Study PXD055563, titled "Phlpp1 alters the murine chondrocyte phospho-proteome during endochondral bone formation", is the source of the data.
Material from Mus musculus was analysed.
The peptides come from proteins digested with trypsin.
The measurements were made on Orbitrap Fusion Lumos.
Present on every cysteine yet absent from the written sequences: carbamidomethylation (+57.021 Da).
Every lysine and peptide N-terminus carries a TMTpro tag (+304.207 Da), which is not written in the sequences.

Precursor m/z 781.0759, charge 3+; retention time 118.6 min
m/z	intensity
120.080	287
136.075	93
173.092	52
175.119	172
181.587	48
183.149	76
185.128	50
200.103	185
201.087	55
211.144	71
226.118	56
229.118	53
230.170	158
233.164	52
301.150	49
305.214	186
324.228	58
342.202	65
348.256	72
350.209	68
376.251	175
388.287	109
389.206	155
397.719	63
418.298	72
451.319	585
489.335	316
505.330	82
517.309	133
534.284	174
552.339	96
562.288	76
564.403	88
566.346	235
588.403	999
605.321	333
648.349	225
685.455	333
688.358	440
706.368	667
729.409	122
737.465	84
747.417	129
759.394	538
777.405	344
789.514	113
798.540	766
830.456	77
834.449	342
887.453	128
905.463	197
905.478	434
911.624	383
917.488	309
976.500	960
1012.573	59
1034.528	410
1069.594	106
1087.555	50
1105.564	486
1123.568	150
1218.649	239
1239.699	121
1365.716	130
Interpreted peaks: 175.119: y1, 517.309: y4, 648.349: y5, 747.417: y6, 834.449: y7, 905.478: y8, 1034.528: y9, 1105.564: y10, 1218.649: y11, 1365.716: y12, 534.284: b2, 605.321: b3, 706.368: b4, 777.405: b5, 905.463: b6, 976.500: b7, 1123.568: b8, 729.409: y6-H2O, 1087.555: y10-H2O, 688.358: b4-H2O, 759.394: b5-H2O, 887.453: b6-H2O, 173.092: internal AT, 185.128: internal LA, 200.103: internal AQ, 201.087: internal AE, 301.150: internal TAQ, 120.080: Imm-F, 305.214: tag ion
Best hit: NDATAQAFLAEASVMTQLR [secure]
Share of listed intensity explained: 55% | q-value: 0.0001 | Protein match: Tyrosine-protein kinase CSK (Csk, P41241) | Protein's organism: Mus musculus | Residues whose order the peaks leave open: N1-D2, T16-L18
Probable second peptide in the scan: AIVPILLDANVSTYDK, 3+, precursor 780.79. Ions: 451.319: y1, 489.335: b2, 566.346: y2, 588.403: b3, 685.455: b4, 798.540: b5, 830.456: y4, 911.624: b6, 917.488: y5